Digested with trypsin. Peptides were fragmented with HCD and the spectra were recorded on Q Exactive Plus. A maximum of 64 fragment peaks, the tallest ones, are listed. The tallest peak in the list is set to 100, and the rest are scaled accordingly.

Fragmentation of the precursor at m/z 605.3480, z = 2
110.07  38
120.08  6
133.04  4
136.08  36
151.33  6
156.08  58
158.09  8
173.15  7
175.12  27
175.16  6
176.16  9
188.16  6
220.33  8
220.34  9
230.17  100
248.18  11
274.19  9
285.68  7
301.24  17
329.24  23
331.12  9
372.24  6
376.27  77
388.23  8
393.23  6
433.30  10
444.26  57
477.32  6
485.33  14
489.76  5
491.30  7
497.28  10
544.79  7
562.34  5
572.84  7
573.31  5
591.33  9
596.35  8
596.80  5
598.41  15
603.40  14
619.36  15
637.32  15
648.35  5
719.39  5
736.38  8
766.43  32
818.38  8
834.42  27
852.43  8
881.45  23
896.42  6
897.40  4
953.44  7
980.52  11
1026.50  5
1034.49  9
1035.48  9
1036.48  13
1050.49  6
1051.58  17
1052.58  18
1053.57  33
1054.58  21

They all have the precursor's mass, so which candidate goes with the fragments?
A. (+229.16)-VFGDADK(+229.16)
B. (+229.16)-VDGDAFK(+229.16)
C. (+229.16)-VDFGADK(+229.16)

It's C: (+229.16)-VDFGADK(+229.16). Match counts for b and y ions: 8 for A, 6 for B and 12 for C.

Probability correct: 0.99
Peak annotations:
| m/z | ion |
|---|---|
| 120.08 | F immonium |
| 230.17 | intact tag |
| 301.24 | a1 |
| 329.24 | b1 |
| 376.27 | y1 |
| 444.26 | b2 |
| 491.30 | y2 |
| 562.34 | y3 |
| 591.33 | b3 |
| 596.35 | precursor-H2O++ |
| 619.36 | y4 |
| 648.35 | b4 |
| 719.39 | b5 |
| 766.43 | y5 |
| 834.42 | b6 |
| 881.45 | y6 |